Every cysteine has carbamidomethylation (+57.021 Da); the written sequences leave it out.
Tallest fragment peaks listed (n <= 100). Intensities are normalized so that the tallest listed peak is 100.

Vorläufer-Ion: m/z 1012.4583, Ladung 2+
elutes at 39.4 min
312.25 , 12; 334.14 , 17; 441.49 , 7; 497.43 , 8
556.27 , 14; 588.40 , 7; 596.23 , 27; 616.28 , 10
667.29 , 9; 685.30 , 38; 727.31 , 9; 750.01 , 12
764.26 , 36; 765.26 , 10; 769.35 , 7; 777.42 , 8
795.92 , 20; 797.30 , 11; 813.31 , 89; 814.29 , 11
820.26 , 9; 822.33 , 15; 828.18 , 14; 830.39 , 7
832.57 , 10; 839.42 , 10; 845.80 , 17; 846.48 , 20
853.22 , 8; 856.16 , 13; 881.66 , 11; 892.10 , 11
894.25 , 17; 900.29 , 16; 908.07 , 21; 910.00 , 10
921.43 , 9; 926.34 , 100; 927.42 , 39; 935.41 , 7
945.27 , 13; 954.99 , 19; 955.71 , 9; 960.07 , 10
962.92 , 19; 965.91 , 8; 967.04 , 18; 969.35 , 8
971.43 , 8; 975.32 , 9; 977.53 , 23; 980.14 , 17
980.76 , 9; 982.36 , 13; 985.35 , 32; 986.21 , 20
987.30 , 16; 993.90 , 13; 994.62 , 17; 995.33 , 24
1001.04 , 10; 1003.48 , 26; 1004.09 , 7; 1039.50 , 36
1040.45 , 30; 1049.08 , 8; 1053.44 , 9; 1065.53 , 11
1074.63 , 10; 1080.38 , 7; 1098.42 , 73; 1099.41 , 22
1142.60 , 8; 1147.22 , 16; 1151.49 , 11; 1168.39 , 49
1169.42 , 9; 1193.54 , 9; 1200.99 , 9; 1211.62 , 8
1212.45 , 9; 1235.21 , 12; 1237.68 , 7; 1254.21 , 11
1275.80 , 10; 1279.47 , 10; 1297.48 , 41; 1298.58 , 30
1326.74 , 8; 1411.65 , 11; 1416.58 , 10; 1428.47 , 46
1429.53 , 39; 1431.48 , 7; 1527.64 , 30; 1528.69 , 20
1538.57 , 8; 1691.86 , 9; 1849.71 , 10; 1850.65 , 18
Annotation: y2 +HR = 312.25; y4 +DE = 556.27; y5 +E = 685.30; y6 +Q = 813.31; y7 +L = 926.34; y8 +L = 1039.50; y9 +E = 1168.39; y10 +E = 1297.48; y11 +M = 1428.47; y12 +V = 1527.64; y12^2 = 764.26; y13^2 +Y = 845.80; y15^2 +FA = 954.99; b3 +DFA = 334.14; b5 +YV = 596.23; b6 +M = 727.31; b7 +E = 856.16; b8 +E = 985.35; b9 +L = 1098.42; b10 +L = 1211.62; b15 = 1849.71; y9-17 = 1151.49; b9-18 = 1080.38; b10-18 = 1193.54; precursor-18^2 = 1003.48; y6+i = 814.29; y7+i = 927.42; b8+i = 986.21; y8+i = 1040.45; b9+i = 1099.41; y9+i = 1169.42; y10+i = 1298.58; y11+i = 1429.53; y12+i = 1528.69
Peptide call: DFAYVMEELLQEDEHR
Est. probability: 99%
PTMs: none; Chemical formula: C88H130N22O31S; Theoretical neutral mass: 2022.8993 Da; Precursor error: +1.4 ppm; Share of listed intensity explained: 57%; Bond coverage: 13 of 15; Neutral mass: 2022.902 Da

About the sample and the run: The analysed material came from Eubacterium limosum. Sample details: strain: ATCC 8486; genome: CP019962.1; material: cells; treatment: gamma-butyrobetaine as growth substrate; dose: 50 mM; medium: defined anaerobic low salt medium. Protein cleavage by trypsin. Source instrument: Orbitrap Fusion. Fragment tolerance: 0.5 m/z.